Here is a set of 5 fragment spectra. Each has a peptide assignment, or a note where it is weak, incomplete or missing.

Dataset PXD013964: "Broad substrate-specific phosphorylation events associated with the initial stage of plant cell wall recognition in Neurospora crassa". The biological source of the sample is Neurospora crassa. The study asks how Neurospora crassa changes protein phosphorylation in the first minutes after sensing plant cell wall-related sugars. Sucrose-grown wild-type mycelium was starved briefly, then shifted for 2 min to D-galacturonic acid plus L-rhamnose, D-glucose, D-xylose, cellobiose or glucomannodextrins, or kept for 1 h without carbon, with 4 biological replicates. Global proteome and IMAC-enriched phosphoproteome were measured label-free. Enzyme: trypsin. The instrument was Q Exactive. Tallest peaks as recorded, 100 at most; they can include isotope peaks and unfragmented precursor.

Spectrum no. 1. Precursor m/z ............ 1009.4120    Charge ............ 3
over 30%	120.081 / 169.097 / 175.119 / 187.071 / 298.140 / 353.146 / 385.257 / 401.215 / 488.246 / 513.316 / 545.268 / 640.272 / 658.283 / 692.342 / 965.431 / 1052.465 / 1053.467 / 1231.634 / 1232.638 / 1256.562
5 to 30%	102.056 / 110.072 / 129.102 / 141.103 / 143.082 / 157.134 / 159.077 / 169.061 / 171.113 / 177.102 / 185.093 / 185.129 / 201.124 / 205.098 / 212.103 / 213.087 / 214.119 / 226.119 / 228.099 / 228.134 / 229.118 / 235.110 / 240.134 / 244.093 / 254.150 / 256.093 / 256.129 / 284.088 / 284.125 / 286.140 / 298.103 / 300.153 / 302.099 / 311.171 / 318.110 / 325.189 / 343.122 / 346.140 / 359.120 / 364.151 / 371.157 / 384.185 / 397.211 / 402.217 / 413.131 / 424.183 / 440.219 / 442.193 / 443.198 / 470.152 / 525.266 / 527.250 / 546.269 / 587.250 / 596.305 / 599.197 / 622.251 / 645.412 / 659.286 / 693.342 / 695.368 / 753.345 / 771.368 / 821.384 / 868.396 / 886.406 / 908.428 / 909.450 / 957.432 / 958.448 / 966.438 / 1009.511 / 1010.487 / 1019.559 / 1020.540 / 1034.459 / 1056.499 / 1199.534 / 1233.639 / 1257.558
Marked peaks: immonium E 102.056, immonium F 120.081, a2 157.134, int(GE-28) 159.077, int(GE-18) 169.061, int(AV) 171.113, y1 175.119, int(GF-28) 177.102, int(SP) 185.093, b2 185.129, int(GE) 187.071, int(LD-28) 201.124, int(GF) 205.098, int(LD) 229.118, int(FS) 235.110, int(GEG) 244.093, b3-98 254.150, int(GED-18) 284.088, int(DAV) 286.140, int(GED) 302.099, b4-98 311.171, int(SEF-18) 346.140, int(GEDG) 359.120, int(SEF) 364.151, int(GSPE) 371.157, y3-17 384.185, y3 401.215, y3+i 402.217, b5-98 440.219, y4 488.246, b6-98 527.250, y5 545.268, y5+i 546.269, b7-98 658.283, b7-98+i 659.286, y6 692.342, y6+i 693.342, b8-98 771.368, y7 821.384, b9-98 886.406, b10-98 957.432, y9 965.431, y9+i 966.438, y10-18 1034.459, y10 1052.465, y10+i 1053.467, b11-98 1056.499, y11 1199.534, y12 1256.562, y12+i 1257.558
Best hit: ALS(+79.97)GESMLDAVEGEDGEGFSGSEFGSPER, probability 50%; ALSGES(+79.97)MLDAVEGEDGEGFSGSEFGSPER, probability 50%
Too few site-determining ions to place the modification firmly.
From protein: LAlv9 family protein (NCU07023, V5IMN4)
Location: 723-751

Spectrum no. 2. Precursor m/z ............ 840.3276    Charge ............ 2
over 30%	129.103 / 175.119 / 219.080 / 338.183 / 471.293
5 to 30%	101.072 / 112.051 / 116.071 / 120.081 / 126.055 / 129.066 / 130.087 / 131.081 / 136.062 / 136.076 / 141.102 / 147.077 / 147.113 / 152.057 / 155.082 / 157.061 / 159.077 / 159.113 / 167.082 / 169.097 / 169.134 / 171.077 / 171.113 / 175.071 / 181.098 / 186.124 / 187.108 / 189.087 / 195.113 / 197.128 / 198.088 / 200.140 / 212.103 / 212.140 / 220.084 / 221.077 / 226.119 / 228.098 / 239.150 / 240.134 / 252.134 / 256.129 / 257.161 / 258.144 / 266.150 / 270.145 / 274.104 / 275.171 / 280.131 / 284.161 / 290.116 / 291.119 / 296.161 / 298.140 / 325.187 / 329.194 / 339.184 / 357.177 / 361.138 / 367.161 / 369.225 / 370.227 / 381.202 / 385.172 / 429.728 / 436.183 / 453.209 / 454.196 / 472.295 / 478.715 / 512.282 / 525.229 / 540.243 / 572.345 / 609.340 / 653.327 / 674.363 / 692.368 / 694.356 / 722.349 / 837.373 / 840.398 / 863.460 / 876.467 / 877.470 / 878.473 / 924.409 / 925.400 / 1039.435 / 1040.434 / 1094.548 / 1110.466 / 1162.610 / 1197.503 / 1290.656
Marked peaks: immonium Q 101.072, immonium Y 136.076, a2 171.077, y1 175.119, a3 270.145, int(SAD) 274.104, b3-18 280.131, b3 298.140, y2 338.183, y2+i 339.184, a4 357.177, int(SSAD) 361.138, b4-18 367.161, b4 385.172, y3-17 436.183, y3 453.209, b5-18 454.196, b6-18 525.229, y4 540.243, y5 653.327, y6-98 722.349, y7-98 837.373, y8-98 924.409, y9-98 1039.435, y9-98+i 1040.434, y10-98 1110.466, y11-98 1197.503
Best hit: (-17.03)-QSVSSADSDS(+79.97)LSDYR, probability 98%
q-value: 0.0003
From protein: Developmental regulator flbA (NCU08319, V5IQ27)
Location: 452-466

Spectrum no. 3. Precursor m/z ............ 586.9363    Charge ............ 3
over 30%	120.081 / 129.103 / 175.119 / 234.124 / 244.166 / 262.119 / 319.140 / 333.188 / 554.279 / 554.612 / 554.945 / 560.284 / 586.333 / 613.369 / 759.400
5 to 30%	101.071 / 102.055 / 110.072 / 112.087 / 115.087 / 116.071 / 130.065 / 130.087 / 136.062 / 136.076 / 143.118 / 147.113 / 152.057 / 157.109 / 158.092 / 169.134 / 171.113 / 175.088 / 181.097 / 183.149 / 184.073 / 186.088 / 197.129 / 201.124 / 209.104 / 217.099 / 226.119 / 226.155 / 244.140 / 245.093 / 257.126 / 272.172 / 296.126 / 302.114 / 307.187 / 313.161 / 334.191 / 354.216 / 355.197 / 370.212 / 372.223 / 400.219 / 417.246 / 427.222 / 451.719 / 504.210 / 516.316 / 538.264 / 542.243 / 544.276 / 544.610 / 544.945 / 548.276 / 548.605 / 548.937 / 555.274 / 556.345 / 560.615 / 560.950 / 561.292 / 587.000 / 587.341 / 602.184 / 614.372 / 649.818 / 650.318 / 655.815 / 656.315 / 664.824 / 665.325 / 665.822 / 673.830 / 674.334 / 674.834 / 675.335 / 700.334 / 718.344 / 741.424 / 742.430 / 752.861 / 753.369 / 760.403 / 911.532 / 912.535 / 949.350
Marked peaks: immonium R-17 112.087, y1-18 157.109, y1-17 158.092, y1 175.119, b2 244.140, b3-98 313.161, y3 333.188, y3+i 334.191, int(PTLD) 427.222, b8-98^2 451.719, y5-17 544.276, prec-98^3 554.279, prec-98^3+i 554.612, prec-98^3+2i 554.945, b12-98^2 664.824, b12-98^2+i 665.325, b12-98^2+2i 665.822, y14-98^2 752.861, y14-98^2+i 753.369, y7 759.400, y7+i 760.403
Best hit: RSS(+79.97)SC(+57.02)SVRPTLDTGR, probability 50%; RSSS(+79.97)C(+57.02)SVRPTLDTGR, probability 20%; RSSSC(+57.02)S(+79.97)VRPTLDTGR, probability 10%; RS(+79.97)SSC(+57.02)SVRPTLDTGR, probability 5%
Too few site-determining ions to place the modification firmly.
From protein: Protein SDS23 (NCU02358, Q7S4W8)
Location: 517-531

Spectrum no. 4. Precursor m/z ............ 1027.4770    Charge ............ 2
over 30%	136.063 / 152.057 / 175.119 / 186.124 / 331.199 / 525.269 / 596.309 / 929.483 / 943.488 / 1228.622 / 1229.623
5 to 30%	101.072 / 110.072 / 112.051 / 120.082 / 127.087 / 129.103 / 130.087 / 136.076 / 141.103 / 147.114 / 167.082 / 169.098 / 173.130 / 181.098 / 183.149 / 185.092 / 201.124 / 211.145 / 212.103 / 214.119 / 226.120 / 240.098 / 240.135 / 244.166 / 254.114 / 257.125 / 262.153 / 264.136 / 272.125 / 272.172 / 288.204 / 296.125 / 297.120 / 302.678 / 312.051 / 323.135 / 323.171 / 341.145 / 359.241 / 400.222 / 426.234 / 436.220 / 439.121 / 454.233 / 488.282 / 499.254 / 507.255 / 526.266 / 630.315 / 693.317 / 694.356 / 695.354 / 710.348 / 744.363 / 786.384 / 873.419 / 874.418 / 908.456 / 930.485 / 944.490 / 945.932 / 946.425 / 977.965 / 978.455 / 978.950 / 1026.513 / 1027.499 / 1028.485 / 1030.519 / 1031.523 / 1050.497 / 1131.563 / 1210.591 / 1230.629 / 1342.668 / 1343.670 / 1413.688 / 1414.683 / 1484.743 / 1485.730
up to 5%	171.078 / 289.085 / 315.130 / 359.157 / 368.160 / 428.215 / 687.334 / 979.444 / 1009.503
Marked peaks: immonium Q 101.072, b2-18 171.078, y1 175.119, int(AAN) 257.125, b3-18 272.125, y2 288.204, b4-98 359.157, y3 359.241, b4-18 439.121, y4 488.282, y9-17^2 507.255, y8 943.488, y8+i 944.490, y9 1030.519, y9+i 1031.523, y10 1131.563, y11 1228.622, y11+i 1229.623, y11+2i 1230.629, y12 1342.668, y12+i 1343.670, y13 1413.688, y13+i 1414.683, y14 1484.743
Best hit: TSTS(+79.97)IAANPTSPQTEEAIR, probability 40%; TST(+79.97)SIAANPTSPQTEEAIR, probability 30%; TS(+79.97)TSIAANPTSPQTEEAIR, probability 25%; T(+79.97)STSIAANPTSPQTEEAIR, probability 5%
Too few site-determining ions to place the modification firmly.
From protein: MIP-2A (NCU11174, A7UVT6)
Location: 150-168

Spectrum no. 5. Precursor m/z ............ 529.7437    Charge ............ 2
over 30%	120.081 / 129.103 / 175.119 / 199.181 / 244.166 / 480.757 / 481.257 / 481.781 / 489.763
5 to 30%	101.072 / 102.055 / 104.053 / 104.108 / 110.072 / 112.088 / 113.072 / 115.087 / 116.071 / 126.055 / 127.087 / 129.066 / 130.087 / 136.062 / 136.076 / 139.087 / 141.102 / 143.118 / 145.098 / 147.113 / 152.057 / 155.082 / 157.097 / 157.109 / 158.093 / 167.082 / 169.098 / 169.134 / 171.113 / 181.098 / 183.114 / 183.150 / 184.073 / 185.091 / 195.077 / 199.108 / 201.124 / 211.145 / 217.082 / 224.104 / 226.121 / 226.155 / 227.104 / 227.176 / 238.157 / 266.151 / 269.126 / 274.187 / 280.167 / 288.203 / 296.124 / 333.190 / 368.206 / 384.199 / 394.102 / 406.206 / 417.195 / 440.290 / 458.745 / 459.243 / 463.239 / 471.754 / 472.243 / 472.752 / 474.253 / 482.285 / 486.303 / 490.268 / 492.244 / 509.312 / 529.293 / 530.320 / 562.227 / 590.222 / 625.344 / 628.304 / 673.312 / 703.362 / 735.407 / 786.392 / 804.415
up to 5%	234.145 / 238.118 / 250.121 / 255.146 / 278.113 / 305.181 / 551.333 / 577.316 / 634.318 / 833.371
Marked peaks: immonium M 104.053, immonium R-17 112.088, y1-18 157.109, y1-17 158.093, y1 175.119, y2 288.203, b4-98 384.199, prec-98^2 480.757, prec-98^2+i 481.257, y5 577.316, b7-98 673.312, y7-18 703.362, b8-98 786.392, y8-98 804.415
Best hit: RT(+79.97)GSMGTLR, probability 80%; RTGS(+79.97)MGTLR, probability 15%
Too few site-determining ions to place the modification firmly.
From protein: Multidrug resistance-associated protein 1 (NCU09012, Q7S0S1)
Location: 932-940